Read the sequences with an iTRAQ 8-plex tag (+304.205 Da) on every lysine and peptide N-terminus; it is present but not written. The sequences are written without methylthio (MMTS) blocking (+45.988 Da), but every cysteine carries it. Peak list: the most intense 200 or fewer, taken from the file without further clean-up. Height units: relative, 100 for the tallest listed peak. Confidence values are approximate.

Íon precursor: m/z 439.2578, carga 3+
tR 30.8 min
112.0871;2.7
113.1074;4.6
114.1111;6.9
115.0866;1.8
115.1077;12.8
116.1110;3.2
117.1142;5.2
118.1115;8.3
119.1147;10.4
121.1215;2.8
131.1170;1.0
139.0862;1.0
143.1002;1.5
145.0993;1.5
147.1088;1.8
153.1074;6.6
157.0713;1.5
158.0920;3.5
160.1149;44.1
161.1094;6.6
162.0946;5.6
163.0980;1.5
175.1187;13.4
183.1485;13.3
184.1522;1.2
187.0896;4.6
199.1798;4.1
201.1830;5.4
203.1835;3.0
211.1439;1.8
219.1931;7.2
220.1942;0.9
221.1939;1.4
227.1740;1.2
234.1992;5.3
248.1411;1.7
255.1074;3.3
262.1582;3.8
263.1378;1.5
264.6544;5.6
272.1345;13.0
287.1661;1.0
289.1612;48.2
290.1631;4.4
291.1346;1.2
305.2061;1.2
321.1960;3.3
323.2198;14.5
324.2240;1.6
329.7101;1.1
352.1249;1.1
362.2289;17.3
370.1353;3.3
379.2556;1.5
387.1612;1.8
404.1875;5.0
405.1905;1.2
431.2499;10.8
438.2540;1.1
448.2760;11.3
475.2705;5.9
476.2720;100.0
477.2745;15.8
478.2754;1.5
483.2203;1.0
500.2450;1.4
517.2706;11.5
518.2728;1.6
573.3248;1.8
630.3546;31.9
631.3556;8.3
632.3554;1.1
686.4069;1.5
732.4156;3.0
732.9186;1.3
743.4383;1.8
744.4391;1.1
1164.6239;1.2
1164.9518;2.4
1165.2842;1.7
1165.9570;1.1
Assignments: 112.0871 -> Imm-R-NH3, 113.1074 -> tag reporter, 114.1111 -> tag reporter, 115.1077 -> tag reporter, 116.1110 -> tag reporter, 117.1142 -> tag reporter, 118.1115 -> tag reporter, 119.1147 -> tag reporter, 121.1215 -> tag reporter, 158.0920 -> y1-NH3, 175.1187 -> y1, 183.1485 -> int(PI-CO), 184.1522 -> int(PI-CO) isotope, 199.1798 -> int(IL-CO), 211.1439 -> int(PI), 227.1740 -> int(IL), 272.1345 -> y2-NH3, 289.1612 -> y2, 290.1631 -> y2 isotope, 324.2240 -> int(PIL), 362.2289 -> b1, 387.1612 -> y3-NH3, 404.1875 -> y3, 405.1905 -> y3 isotope, 448.2760 -> a2, 476.2720 -> b2, 477.2745 -> b2 isotope, 478.2754 -> b2 2nd isotope, 500.2450 -> y4-NH3, 517.2706 -> y4, 518.2728 -> y4 isotope, 573.3248 -> b3, 630.3546 -> y5, 631.3556 -> y5 isotope, 632.3554 -> y5 2nd isotope, 686.4069 -> b4, 743.4383 -> y6, 744.4391 -> y6 isotope
Candidate sequences:
* GNPILLDNR, 0.99
Modifications: only the fixed ones; Chemical formula: C50[13C]7H98N17[15N]O17; Calculated monoisotopic mass: 1314.7563 Da; Precursor mass error: -3.6 ppm; Bond coverage: 8 of 8; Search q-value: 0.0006; Precursor neutral mass: 1314.752 Da; Order not shown by the fragments: none

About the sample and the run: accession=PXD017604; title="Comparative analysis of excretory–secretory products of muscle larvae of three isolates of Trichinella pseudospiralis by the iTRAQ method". Sample: Trichinella pseudospiralis. Sample conditions: material: excretory-secretory products of muscle larvae; time: muscle larva stage; isolates mixed: USA, Australia, Russia (2 channels each). Digest: trypsin. The peptides were measured on Q Exactive.